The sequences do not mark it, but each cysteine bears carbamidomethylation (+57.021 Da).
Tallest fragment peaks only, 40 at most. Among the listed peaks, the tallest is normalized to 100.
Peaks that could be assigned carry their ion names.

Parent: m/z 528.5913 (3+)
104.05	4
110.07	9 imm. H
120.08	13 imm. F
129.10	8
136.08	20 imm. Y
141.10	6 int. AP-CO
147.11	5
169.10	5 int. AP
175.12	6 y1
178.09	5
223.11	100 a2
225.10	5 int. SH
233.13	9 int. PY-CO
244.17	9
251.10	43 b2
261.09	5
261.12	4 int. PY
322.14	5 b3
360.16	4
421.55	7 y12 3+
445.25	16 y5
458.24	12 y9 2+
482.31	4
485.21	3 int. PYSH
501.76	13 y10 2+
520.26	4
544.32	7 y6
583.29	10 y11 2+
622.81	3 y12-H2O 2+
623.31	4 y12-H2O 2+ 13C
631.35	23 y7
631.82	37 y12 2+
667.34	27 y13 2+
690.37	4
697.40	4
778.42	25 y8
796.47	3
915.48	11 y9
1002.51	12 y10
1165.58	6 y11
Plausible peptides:
1) SYAPYSHFSVGAAAR - 0.99
Modified residues: none
Formula: C72H102N20O21
Cleavages seen: 10 of 14
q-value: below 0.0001

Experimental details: The peptides result from digestion with trypsin. Data were collected with HCD fragmentation on Orbitrap Exploris 480.